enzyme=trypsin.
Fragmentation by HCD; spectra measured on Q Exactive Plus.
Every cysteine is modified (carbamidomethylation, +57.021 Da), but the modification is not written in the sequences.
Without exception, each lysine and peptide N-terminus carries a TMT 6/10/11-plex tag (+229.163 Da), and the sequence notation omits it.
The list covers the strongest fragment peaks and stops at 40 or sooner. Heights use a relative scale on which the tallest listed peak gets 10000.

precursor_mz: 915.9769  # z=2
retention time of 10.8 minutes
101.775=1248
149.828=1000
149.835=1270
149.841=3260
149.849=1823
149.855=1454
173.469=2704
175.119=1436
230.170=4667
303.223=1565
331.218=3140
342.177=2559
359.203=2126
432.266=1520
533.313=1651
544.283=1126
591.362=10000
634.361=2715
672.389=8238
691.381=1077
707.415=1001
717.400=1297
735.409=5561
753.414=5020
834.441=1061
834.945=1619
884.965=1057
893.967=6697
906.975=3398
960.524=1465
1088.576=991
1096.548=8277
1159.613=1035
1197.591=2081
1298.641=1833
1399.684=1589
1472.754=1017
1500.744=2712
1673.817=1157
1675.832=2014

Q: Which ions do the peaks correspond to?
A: 175.119 -> y1; 230.170 -> whole tag; 303.223 -> a1; 331.218 -> b1; 342.177 -> y3-17; 359.203 -> y3; 432.266 -> b2; 533.313 -> b3; 544.283 -> y5; 634.361 -> b4; 707.415 -> a5; 717.400 -> b5-18; 735.409 -> b5; 906.975 -> p-18^2; 960.524 -> b7; 1088.576 -> b8; 1096.548 -> y10; 1159.613 -> b9; 1197.591 -> y11; 1298.641 -> y12; 1399.684 -> y13; 1472.754 -> b12; 1500.744 -> y14

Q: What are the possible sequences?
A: TTTTTPQQAQGQPSR, probability 99%

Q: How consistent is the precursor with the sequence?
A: Since the calculated m/z is 915.9790, the error works out to -2.3 ppm.

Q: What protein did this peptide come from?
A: Protein farnesyltransferase subunit beta (CTHT_0042280, G0SAH2, Chaetomium thermophilum), residues 117 to 131.

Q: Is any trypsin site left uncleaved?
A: It has none.

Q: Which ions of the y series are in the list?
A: y1, y3, y5, y10, y11, y12, y13 and y14.